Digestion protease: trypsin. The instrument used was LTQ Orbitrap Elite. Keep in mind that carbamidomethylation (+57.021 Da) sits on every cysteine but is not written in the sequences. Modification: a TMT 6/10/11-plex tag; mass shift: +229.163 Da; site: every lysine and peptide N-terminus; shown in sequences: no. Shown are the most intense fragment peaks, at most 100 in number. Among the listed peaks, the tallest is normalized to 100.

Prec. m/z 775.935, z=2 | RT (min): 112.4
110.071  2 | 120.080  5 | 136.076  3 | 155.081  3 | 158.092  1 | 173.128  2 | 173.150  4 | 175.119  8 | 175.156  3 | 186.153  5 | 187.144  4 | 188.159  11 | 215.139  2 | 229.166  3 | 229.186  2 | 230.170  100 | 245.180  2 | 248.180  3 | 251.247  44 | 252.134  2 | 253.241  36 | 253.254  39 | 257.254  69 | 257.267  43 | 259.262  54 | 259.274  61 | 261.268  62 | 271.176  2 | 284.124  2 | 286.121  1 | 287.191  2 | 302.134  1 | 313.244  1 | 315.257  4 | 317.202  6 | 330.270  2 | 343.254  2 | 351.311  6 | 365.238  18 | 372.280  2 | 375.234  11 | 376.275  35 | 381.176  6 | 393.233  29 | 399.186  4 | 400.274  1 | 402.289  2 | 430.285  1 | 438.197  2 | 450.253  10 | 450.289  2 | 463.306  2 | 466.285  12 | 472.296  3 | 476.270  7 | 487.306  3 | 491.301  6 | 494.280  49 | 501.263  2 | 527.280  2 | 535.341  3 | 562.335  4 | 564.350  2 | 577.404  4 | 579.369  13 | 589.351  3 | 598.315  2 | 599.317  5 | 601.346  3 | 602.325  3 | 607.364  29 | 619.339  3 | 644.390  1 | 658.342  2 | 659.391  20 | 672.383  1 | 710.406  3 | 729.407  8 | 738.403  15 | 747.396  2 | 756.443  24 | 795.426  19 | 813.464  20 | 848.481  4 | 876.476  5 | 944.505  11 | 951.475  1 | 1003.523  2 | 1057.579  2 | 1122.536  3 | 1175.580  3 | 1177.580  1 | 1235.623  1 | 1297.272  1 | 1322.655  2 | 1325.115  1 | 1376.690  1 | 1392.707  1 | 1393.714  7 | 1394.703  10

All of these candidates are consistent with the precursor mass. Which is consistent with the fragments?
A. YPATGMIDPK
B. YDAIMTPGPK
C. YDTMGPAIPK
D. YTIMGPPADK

Choose D, YTIMGPPADK. In terms of matched b and y ions, the counts are 3 for A, 3 for B, 3 for C and 13 for D.

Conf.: 99%
Peaks accounted for: Imm-Y at 136.076; tag ion at 230.170; internal-GPP at 252.134; internal-PAD at 284.124; internal-MGP at 286.121; a1 at 365.238; y1 at 376.275; internal-PPAD at 381.176; b1 at 393.233; a2 at 466.285; b2-H2O at 476.270; y2 at 491.301; b2 at 494.280; y3 at 562.335; a3 at 579.369; b3-H2O at 589.351; b3 at 607.364; y4 at 659.391; a4 at 710.406; b4 at 738.403; y5 at 756.443; b5 at 795.426; y6 at 813.464; y7 at 944.505; y8 at 1057.579